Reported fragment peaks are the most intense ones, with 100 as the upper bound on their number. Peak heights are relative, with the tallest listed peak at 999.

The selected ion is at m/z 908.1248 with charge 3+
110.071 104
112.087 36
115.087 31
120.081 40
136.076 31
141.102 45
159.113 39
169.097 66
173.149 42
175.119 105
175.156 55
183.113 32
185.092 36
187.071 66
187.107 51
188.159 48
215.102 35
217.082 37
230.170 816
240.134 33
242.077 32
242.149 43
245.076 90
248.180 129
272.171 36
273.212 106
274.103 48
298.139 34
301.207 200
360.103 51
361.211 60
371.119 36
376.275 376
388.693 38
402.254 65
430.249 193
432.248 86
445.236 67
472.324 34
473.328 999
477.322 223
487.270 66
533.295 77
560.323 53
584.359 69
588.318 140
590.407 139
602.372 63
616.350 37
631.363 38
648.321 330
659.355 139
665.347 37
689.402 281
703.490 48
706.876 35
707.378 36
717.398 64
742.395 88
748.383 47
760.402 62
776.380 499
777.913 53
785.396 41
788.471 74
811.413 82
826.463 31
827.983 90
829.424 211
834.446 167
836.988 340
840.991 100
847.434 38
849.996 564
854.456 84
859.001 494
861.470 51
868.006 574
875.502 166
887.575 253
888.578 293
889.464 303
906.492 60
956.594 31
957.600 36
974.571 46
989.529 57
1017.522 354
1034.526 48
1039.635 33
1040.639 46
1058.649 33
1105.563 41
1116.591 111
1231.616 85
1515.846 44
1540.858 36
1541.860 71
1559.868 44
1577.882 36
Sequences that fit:
#1 [TMT6plex]-MATDQLQVDEDSGEVSVSEPK[TMT6plex], secure, 99%
Elemental formula: C108[13C]8H190N26[15N]2O44S | Monoisotopic mass: 2721.3421 Da | Mass error: +3.9 ppm | Cleavages seen: 16 of 20 | Precursor neutral mass: 2721.353 Da
Fragment ions:
- 230.170: cleaved tag
- 274.103: int(SGE)
- 360.103: int(DED)
- 361.211: b1
- 376.275: y1
- 432.248: b2
- 473.328: y2
- 533.295: b3
- 584.359: y3-H2O
- 602.372: y3
- 648.321: b4
- 689.402: y4
- 748.383: a5
- 776.380: b5
- 788.471: y5
- 861.470: a6
- 875.502: y6
- 889.464: b6
- 974.571: y7
- 989.529: a7
- 1017.522: b7
- 1116.591: b8
- 1231.616: b9

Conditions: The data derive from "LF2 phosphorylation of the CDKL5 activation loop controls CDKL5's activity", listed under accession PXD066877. Sample species: Chlamydomonas reinhardtii. Recorded for this sample: method: TMT 6-plex, Q Exactive Plus. The sample was digested using trypsin. Fragmented using HCD.